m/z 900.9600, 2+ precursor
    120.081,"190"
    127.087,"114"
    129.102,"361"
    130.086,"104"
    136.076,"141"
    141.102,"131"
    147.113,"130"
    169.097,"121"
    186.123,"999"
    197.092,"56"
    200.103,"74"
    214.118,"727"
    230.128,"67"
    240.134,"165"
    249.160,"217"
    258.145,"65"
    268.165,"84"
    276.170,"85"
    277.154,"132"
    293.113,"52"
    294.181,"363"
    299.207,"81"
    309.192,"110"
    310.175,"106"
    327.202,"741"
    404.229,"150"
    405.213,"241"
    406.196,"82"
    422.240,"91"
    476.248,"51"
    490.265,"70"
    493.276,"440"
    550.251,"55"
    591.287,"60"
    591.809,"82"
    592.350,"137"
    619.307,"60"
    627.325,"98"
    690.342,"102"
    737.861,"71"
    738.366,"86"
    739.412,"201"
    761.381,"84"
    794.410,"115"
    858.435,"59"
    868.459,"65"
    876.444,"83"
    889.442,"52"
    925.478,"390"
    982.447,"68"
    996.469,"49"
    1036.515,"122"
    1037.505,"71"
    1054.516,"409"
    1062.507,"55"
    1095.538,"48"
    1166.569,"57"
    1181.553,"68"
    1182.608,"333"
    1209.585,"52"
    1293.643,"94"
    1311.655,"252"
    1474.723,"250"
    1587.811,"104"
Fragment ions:
120.08,immonium F
129.10,y1-H2O
130.09,y1-NH3
136.08,immonium Y
147.11,y1
186.12,a2
197.09,b2-NH3
200.10,int(AQ)
214.12,b2
240.13,int(EK-H2O)
258.15,int(EK)
276.17,y2-H2O
277.15,y2-NH3
293.11,int(YE)
294.18,y2
299.21,a3
309.19,b3-H2O
310.18,b3-NH3
327.20,b3
404.23,y3-H2O
405.21,y3-NH3
406.20,int(LYE)
422.24,y3
476.25,y4-NH3
490.27,b4
493.28,y4
550.25,int(YEKE)
591.81,y10^2
592.35,y5
619.31,b5
690.34,b12^2
737.86,y12^2
738.37,y12^2+i
739.41,y6
794.41,y13^2
858.44,b7-H2O
868.46,y7
876.44,b7
925.48,y8
1036.52,y9-H2O
1054.52,y9
1062.51,b9
1182.61,y10
1209.59,b10
1293.64,y11-H2O
1311.66,y11
1474.72,y12
1587.81,y13
Candidate: NVLYEKEGEFVAQFK
ID confidence: 99%
Other contenders: none close
Chemical formula: C84H125N19O25; Monoisotopic mass: 1799.9094 Da; Precursor mass error: -2.2 ppm; Bonds covered: 13 of 14; Neutral mass: 1799.905 Da

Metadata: The sample analysed here came from Homo sapiens. Fragmentation by HCD.